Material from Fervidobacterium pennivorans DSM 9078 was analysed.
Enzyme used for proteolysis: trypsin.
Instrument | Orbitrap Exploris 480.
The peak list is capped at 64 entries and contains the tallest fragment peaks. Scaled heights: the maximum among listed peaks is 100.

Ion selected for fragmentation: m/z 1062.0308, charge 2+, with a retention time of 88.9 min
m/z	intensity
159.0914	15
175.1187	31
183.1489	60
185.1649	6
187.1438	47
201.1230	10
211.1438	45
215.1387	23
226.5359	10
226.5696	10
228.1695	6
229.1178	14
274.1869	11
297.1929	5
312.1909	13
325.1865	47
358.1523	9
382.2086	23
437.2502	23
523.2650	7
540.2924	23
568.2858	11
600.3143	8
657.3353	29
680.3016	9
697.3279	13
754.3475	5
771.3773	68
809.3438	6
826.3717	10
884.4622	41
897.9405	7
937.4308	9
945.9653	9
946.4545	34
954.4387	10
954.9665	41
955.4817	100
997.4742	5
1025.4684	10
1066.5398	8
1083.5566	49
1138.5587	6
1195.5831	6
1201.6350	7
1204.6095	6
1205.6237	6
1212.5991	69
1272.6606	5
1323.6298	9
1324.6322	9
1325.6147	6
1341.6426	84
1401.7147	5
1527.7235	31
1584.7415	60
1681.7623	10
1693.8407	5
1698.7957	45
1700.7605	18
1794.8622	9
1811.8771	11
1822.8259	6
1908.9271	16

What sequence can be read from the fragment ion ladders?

A precursor at m/z 1062.0308 with charge 2+ means a neutral mass of 2122.047 Da.

Stepping through the y ions from the C-terminus, beginning from water plus a proton (19.018):
y1 175.1187: +156.1009 = R
y2 274.1869: +99.0682 = V
y3 437.2502: +163.0633 = Y
y4 600.3143: +163.0641 = Y
y5 657.3353: +57.0210 = G
y6 771.3773: +114.0420 = N
y7 884.4622: +113.0849 = L/I
y9 1083.5566: +199.0944 = a gap, perhaps A + Q
y10 1212.5991: +129.0425 = E
y11 1341.6426: +129.0435 = E
y12 1527.7235: +186.0809 = W
y13 1584.7415: +57.0180 = G
y14 1698.7957: +114.0542 = N
y15 1811.8771: +113.0814 = L/I
y16 1908.9271: +97.0500 = P
Between the last y ion and the whole peptide (MH+): 214.13 = a gap, perhaps L/I + T

b series, read from the N-terminus, starting from a proton (1.007):
b2 215.1387: +214.1314 = a gap, perhaps L/I + T
b3 312.1909: +97.0522 = P

Result: (214.1314 Da)PLNGWEE(199.0944 Da)LNGYYVR, incomplete where a mass is shown. Leu and Ile weigh the same, so both are written L.

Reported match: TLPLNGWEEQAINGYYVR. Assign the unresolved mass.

TL weighs 214.132, for the gap of 214.1314.
QA weighs 199.096, for the gap of 199.0944.
The peptide's calculated mass is 2122.048 Da.

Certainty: 99%
Labelled peaks: 1341.6426 = y_11; 1212.5991 = y_10; 771.3773 = y_6; 183.1489 = internal LP-CO; 1584.7415 = y_13; 1083.5566 = y_9; 187.1438 = a_2; 325.1865 = internal PLN; 211.1438 = internal LP; 1698.7957 = y_14; 884.4622 = y_7; 954.9665 = y_16++; 946.4545 = y_16-NH3++; 175.1187 = y_1; 1527.7235 = y_12; 657.3353 = y_5; 437.2502 = y_3; 215.1387 = b_2; 382.2086 = internal PLNG; 1908.9271 = y_16; 159.0914 = Imm-W; 697.3279 = internal PLNGWE; 312.1909 = b_3; 568.2858 = internal PLNGW; 274.1869 = y_2; 1811.8771 = y_15; 1681.7623 = y_14-NH3; 358.1523 = internal NGW; 1324.6322 = y_11-H2O M+1; 945.9653 = y_16-H2O++; 1323.6298 = y_11-H2O; 1066.5398 = y_9-NH3; 600.3143 = y_4; 1195.5831 = y_10-NH3; 754.3475 = y_6-NH3